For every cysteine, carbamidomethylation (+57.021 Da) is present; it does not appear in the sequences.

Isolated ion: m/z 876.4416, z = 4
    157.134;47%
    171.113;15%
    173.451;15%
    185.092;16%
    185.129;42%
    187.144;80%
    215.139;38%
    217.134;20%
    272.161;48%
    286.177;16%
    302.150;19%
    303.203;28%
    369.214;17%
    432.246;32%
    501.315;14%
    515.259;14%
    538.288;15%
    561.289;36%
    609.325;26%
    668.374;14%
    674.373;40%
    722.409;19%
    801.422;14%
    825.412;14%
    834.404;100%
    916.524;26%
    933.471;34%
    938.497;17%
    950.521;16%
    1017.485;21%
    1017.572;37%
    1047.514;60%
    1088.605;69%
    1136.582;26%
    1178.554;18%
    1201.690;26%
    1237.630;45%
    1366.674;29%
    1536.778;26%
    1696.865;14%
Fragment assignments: 303.203: y3 +GVK, 432.246: y4 +E, 561.289: y5 +E, 674.373: y6 +I, 834.404: y7 +C, 933.471: y8 +V, 1047.514: y9 +N, 1178.554: y10 +M, 185.129: b2 +AI, 286.177: b3 +T, 515.259: y9-H2O++, 369.214: b4-H2O, 157.134: a2, 187.144: int. IT-CO, 215.139: int. IT, 302.150: int. PFG
Proposed sequence: AITTNPFGVNLMLLRPDVEDQMNVCIEEGVK (confidence 0.80); else AITSNPFGVNLMLLRPDVEEQMNVCIEEGVK (confidence 0.10)
More than one sequence is compatible with the scan.
Measured neutral mass: 3501.737 Da
Another precursor seems to contribute: FGGADTLATSNTIAAAIR (2+), giving 501.315: y5, 916.524: y9, 1017.572: y10, 1088.605: y11, 1201.690: y12

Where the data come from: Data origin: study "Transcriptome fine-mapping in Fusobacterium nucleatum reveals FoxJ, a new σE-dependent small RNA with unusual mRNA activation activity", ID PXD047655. Species: Fusobacterium nucleatum subsp. nucleatum ATCC 23726. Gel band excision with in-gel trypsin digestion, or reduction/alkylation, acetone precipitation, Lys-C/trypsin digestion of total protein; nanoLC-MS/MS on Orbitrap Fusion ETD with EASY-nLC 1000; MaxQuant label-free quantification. Conditions of this sample: strain: ATCC 23726; material: cells; genome: NZ_CP028109.1. The digesting enzyme was trypsin. The measurements used Orbitrap Fusion as the mass spectrometer and HCD for fragmentation.